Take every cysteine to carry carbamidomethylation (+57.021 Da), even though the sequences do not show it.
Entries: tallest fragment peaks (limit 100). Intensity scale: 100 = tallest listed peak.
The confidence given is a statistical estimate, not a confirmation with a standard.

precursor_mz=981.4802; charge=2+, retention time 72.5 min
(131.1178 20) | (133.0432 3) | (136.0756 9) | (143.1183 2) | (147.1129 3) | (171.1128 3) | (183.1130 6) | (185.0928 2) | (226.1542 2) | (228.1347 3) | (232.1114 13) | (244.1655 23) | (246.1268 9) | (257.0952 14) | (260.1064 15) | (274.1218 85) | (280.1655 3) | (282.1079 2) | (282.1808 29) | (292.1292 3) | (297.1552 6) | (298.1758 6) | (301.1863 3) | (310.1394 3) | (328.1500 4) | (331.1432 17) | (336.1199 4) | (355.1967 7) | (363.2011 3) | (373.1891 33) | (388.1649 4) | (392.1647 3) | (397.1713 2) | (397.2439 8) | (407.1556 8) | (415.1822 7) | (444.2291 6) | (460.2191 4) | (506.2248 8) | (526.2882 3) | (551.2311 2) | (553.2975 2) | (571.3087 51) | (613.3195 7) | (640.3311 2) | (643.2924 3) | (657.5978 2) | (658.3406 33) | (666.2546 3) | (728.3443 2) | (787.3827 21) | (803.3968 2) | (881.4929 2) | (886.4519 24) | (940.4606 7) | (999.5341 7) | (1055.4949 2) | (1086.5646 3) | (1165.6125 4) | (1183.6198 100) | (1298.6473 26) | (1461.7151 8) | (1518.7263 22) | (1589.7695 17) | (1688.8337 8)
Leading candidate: ICVAGYDPSIVESPTEPK (secure, 99%)
Modified residues: only the fixed ones; Explained intensity: 81%; Cleavages seen: 14 of 17; Source protein: Dipeptidyl peptidase family member 6 (KK1_025961, A0A151SBM6); Measured neutral mass: 1960.946 Da; Residues whose order the peaks leave open: I1-C2, P14-E16
Peak assignments:
imm(C(cam)): 133.0432
imm(Y): 136.0756
internal VA-CO: 143.1183
y1: 147.1129
internal VA: 171.1128
internal PS: 185.0928
y2-H2O: 226.1542
internal VAG: 228.1347
internal CV-CO: 232.1114
y2: 244.1655
a2: 246.1268
internal CV: 260.1064
b2: 274.1218
internal PSI-H2O: 280.1655
internal AGY: 292.1292
internal PSI: 298.1758
internal PTE-H2O: 310.1394
internal PTE: 328.1500
internal CVA: 331.1432
internal GYD: 336.1199
y3-H2O: 355.1967
b3: 373.1891
internal CVAG: 388.1649
internal PSIV: 397.2439
internal AGYD: 407.1556
internal ESPT: 415.1822
b4: 444.2291
internal PSIVE: 526.2882
y5-H2O: 553.2975
y5: 571.3087
internal PSIVES: 613.3195
y6-H2O: 640.3311
y6: 658.3406
y7: 787.3827
y8: 886.4519
y9: 999.5341
y10: 1086.5646
y11-H2O: 1165.6125
y11: 1183.6198
y12: 1298.6473
y13: 1461.7151
y14: 1518.7263
y16: 1688.8337

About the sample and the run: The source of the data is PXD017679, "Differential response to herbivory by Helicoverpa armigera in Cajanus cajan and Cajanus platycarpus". Origin (species): Cajanus cajan. Experimental condition: material: leaf. Proteins were proteolysed with trypsin. For these measurements the instrument was Q Exactive HF.